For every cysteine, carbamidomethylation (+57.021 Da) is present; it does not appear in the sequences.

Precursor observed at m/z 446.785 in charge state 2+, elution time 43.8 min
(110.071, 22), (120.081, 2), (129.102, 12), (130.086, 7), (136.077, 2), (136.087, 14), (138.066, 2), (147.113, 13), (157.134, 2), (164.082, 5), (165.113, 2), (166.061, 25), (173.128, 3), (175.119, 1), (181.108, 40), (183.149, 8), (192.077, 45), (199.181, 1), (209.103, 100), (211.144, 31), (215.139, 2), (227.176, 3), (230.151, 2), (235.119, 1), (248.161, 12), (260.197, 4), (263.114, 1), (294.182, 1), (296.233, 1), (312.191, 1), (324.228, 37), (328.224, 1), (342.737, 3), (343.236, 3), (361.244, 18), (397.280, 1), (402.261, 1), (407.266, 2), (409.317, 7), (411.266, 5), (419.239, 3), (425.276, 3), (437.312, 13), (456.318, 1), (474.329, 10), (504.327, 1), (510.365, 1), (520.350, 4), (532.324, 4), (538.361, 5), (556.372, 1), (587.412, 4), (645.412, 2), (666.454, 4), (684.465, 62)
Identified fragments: y1 +K 147.113 | y2 +T 248.161 | y3 +L 361.244 | y4 +I 474.329 | y5 +L 587.412 | y6 +P 684.465 | y6^2+ 342.737 | y7^2+ +H 411.266 | b2 +AH 209.103 | b4 +PL 419.239 | b5 +I 532.324 | b6 +L 645.412 | y1-H2O 129.102 | y1-NH3 130.086 | y2-H2O 230.151 | y3-H2O 343.236 | y4-H2O 456.318 | y6-H2O 666.454 | y7-H2O^2+ 402.261 | a2 181.108 | a5 504.327 | internal-PL-CO 183.149 | internal-LI-CO 199.181 | internal-PL 211.144 | internal-LT 215.139 | internal-LI 227.176 | internal-HP 235.119 | internal-PLI 324.228 | internal-ILT 328.224 | internal-PLIL 437.312 | internal-PLILT 538.361 | H immonium 110.071
Sequence: AHPLILTK
Conf.: almost certain
Mods: none | Monoisotopic mass: 891.5542 Da | Matched intensity: 77% | Bonds covered: 7 of 7 | Precursor neutral mass: 891.555 Da | Residues the ladder does not order: none

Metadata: Cleaved with trypsin. Instrument = Orbitrap Exploris 480; fragmentation = HCD.